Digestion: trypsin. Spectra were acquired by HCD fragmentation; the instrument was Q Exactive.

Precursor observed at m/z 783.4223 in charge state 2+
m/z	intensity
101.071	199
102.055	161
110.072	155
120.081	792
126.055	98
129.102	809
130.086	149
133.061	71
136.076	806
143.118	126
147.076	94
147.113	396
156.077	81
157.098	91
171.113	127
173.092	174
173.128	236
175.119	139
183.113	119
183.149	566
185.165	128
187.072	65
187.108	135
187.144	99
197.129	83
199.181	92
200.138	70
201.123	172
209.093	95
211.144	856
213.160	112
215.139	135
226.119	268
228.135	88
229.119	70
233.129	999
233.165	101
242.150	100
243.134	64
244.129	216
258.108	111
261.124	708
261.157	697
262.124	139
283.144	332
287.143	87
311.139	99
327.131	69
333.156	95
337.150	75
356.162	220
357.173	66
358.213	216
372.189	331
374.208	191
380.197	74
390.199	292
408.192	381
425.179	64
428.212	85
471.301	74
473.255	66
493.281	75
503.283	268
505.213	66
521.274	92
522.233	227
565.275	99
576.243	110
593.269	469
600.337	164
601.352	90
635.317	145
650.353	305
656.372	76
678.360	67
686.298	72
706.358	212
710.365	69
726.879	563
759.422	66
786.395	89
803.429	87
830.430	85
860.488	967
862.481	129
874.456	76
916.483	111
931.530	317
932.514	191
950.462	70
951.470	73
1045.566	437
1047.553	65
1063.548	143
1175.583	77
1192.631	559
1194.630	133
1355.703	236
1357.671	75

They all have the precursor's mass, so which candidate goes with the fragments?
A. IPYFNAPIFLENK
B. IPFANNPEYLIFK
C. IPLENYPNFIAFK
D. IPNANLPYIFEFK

It's A: IPYFNAPIFLENK. Series b and y, matched ions: 19 for A, 6 for B, 5 for C and 5 for D.

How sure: 0.99
Interpreted peaks: 102.055 (imm. E) | 120.081 (imm. F) | 129.102 (y1-H2O) | 130.086 (y1-NH3) | 136.076 (imm. Y) | 147.113 (y1) | 183.149 (a2) | 211.144 (b2) | 215.139 (internal LE-CO) | 233.129 (internal PY-CO) | 243.134 (internal LE) | 244.129 (y2-NH3) | 261.124 (internal PY) | 261.157 (y2) | 283.144 (internal YF-CO) | 311.139 (internal YF) | 333.156 (internal FNA) | 358.213 (internal PIF) | 372.189 (y3-H2O) | 374.208 (b3) | 390.199 (y3) | 408.192 (internal PYF) | 425.179 (internal YFN) | 493.281 (a4) | 503.283 (y4) | 521.274 (b4) | 522.233 (internal PYFN) | 593.269 (internal PYFNA) | 600.337 (internal PIFLE) | 635.317 (b5) | 650.353 (y5) | 678.360 (y11^2) | 706.358 (b6) | 726.879 (y12^2) | 860.488 (y7) | 916.483 (b8) | 931.530 (y8) | 1045.566 (y9) | 1063.548 (b9) | 1192.631 (y10) | 1355.703 (y11)